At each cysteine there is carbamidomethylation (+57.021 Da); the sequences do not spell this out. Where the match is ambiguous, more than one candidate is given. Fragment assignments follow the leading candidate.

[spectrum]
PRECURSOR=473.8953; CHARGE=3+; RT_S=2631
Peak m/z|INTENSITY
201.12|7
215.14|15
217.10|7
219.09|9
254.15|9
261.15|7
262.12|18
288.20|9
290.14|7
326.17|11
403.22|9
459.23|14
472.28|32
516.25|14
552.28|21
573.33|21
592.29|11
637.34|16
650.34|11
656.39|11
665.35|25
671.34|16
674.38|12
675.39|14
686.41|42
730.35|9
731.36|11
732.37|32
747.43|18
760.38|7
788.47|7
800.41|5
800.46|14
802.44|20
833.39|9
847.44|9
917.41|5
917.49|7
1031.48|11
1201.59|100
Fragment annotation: y4 (552.28), y5 (665.35), y6 (802.44), y7^2 (459.23), y8 (1031.48), y8^2 (516.25), y10 (1201.59), y10-H2O^2 (592.29), a3 (262.12)
Potential peptides:
* SMAVNDHLTFER 0.99
Formula: C60H94N18O20S | Mass error: +2.0 ppm | Intensity explained: 37% | Observed mass: 1418.664 Da | Order not fixed by the main ion series: S1-M2, A3-V4, T9-R12

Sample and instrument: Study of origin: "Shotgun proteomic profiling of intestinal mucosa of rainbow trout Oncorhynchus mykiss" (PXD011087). Material from Oncorhynchus mykiss was analysed. Sample details: material: posterior intestinal mucosa; treatment: Yersinia ruckeri biotype 2 (A7959-11) bath exposure; time: 3 days post exposure; extract: FASP tryptic digest. Protease: trypsin. These spectra were measured on TripleTOF 5600.